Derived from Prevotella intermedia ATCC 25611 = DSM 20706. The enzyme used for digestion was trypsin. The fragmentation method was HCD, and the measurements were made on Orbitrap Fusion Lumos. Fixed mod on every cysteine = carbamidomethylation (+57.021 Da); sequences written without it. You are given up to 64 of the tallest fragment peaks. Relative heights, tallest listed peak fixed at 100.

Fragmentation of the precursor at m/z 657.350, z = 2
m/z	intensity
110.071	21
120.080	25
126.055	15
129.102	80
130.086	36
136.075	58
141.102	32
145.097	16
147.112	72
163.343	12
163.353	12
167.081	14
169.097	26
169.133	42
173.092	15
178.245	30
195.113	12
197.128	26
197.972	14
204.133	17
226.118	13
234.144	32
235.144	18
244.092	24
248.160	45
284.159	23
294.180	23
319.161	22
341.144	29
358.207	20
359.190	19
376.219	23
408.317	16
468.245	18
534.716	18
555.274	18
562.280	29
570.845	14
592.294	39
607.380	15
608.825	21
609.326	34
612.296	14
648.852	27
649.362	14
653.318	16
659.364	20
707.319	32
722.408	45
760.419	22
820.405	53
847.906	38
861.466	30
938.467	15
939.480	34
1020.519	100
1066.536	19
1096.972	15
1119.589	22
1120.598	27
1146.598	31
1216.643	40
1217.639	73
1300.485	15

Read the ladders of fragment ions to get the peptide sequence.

Precursor m/z 657.350 at 2+ works out to 1312.685 Da neutral mass.

y series, reading in from the C-terminus, initial value water plus a proton (19.018):
y1 147.112: +128.094 = K
y2 248.160: +101.048 = T
y3 376.219: +128.059 = Q
y5 592.294: +216.075 = a gap that fits D + T, or E + S (order open)
y6 707.319: +115.025 = D
y7 820.405: +113.086 = L/I
y9 1020.519: +200.114 = a gap that fits L/I + S, or T + V (order open)
y10 1119.589: +99.070 = V
y11 1216.643: +97.054 = P
End of the y ladder to MH+: 97.05 = P

b ladder, read from the N-terminal end, beginning with a proton (1.007):
b2 195.113: +194.106 = a mass that would fit P + P
b3 294.180: +99.067 = V
b? 607.380: +313.200 = a stretch of undetermined residues
b? 722.408: +115.028 = D
b? 1066.536: +344.128 = a stretch of undetermined residues
Step from the last b ion to MH+ less water: 229.15 = a gap that fits K + T (order open)

Combined: PPV{200.114}LD{216.075}QTK. These steps give only the mass of each gap. L = Leu or Ile.

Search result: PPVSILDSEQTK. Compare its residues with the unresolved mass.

SI weighs 200.116, for the gap of 200.114.
SE weighs 216.075, for the gap of 216.075.
The peptide's calculated mass is 1312.687 Da.

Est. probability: 0.99
Explained peaks:
- y1-H2O, 129.102
- y1-NH3, 130.086
- y1, 147.112
- b2, 195.113
- y2, 248.160
- int. PVS, 284.159
- b3, 294.180
- y3-H2O, 358.207
- y3-NH3, 359.190
- y3, 376.219
- y5, 592.294
- b6, 607.380
- y11^2, 608.825
- y6, 707.319
- b7, 722.408
- y7, 820.405
- y9, 1020.519
- b10, 1066.536
- y10, 1119.589
- y10 13C, 1120.598
- y11, 1216.643